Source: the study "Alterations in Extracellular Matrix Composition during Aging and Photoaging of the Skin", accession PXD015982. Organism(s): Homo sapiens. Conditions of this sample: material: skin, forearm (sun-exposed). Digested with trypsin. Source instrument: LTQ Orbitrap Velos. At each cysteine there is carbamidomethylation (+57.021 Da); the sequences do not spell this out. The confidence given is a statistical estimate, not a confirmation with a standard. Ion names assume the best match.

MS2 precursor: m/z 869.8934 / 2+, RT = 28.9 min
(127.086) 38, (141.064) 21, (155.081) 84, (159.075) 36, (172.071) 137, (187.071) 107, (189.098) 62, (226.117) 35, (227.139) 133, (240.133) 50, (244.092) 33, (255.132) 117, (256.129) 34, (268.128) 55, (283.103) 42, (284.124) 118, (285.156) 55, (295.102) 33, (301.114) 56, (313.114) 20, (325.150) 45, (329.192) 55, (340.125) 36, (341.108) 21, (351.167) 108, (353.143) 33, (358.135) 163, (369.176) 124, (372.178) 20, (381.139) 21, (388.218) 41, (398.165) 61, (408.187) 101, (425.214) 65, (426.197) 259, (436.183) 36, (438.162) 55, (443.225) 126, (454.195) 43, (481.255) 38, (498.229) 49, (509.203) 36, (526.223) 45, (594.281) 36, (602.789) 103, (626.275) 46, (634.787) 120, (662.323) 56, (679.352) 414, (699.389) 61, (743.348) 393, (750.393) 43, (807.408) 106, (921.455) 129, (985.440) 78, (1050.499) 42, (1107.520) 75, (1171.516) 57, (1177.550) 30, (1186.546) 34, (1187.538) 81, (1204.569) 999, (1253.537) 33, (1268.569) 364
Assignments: a2 (159.08), b2 (187.07), internal P(ox)GP (268.13), b3-H2O (283.10), internal PGE (284.12), internal NGL (285.16), b3 (301.11), y3 (329.19), b4-H2O (340.13), b4-NH3 (341.11), b4 (358.14), internal PGEN (398.17), b5-NH3 (454.20), internal PGENGA (526.22), y13-CH4SO²⁺ (602.79), y13-NH3²⁺ (626.28), y13²⁺ (634.79), y7-CH4SO (679.35), y7 (743.35), y8-CH4SO (750.39), y9-CH4SO (807.41), y10-CH4SO (921.46), y11-CH4SO (1050.50), y12-CH4SO (1107.52), y12 (1171.52), y13-CH4SO (1204.57), y13 (1268.57)
Peptide call: GENGLPGENGAP(ox)GPM(ox)GPR
Confidence in the match: 0.25
Next best: GENGLPGENGAP(ox)GP(ox)MGPR (0.10)
The site of the modification is ambiguous.